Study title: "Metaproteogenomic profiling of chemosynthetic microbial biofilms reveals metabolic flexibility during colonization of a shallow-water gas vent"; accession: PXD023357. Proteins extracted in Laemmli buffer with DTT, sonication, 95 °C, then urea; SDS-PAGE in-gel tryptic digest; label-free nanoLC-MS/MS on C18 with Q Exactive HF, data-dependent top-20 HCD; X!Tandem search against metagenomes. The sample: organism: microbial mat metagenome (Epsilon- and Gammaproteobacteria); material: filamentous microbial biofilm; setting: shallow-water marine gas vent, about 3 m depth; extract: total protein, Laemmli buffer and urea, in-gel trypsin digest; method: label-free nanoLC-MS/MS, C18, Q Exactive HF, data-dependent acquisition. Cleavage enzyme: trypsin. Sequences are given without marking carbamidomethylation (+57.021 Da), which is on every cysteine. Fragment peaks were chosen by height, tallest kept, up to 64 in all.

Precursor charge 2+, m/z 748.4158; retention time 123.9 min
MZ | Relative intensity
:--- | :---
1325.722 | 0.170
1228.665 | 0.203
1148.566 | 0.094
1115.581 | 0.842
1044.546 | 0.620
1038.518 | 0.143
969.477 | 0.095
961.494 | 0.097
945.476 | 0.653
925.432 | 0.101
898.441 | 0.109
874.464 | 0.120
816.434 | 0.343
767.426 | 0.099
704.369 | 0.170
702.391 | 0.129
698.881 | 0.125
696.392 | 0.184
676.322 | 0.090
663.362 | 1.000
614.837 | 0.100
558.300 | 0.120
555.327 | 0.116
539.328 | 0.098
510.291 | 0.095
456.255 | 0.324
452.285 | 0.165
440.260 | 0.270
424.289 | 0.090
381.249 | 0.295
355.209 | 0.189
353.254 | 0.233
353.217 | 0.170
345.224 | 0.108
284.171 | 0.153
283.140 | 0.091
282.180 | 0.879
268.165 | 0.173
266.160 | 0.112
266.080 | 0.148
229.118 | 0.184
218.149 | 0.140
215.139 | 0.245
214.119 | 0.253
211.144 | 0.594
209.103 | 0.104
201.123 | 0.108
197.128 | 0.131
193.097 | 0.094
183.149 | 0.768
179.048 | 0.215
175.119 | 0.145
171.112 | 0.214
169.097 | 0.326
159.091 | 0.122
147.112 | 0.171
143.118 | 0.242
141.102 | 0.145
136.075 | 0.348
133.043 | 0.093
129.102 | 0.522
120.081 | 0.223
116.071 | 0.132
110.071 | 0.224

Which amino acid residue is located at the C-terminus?
Lysine (K)

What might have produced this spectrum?
1) VAPLAVENFVTHAK	0.99

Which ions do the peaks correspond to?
{"imm. H": 110.071, "imm. F": 120.081, "y1-H2O": 129.102, "internal-AP-CO": 141.102, "a2": 143.118, "y1": 147.112, "internal-AP": 169.097, "b2": 171.112, "internal-PL-CO": 183.149, "y2-NH3": 201.123, "internal-HA": 209.103, "internal-PL": 211.144, "y2": 218.149, "internal-VE": 229.118, "b3": 268.165, "internal-APL": 282.180, "internal-APLA": 353.217, "a4": 353.254, "y3": 355.209, "b4": 381.249, "a5": 424.289, "b5": 452.285, "y4": 456.255, "internal-PLAVE": 510.291, "y5": 555.327, "y10++": 558.300, "y11++": 614.837, "y12++": 663.362, "y13++": 698.881, "y6": 702.391, "y7": 816.434, "y8": 945.476, "y9": 1044.546, "y10": 1115.581, "y11": 1228.665, "y12": 1325.722}

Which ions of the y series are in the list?
y1, y2, y3, y4, y5, y6, y7, y8, y9, y10, y11, y12 and y13.

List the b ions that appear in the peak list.
b2, b3, b4 and b5.

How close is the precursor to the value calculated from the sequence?
Theoretical m/z = 748.4170, thus error = -1.6 ppm.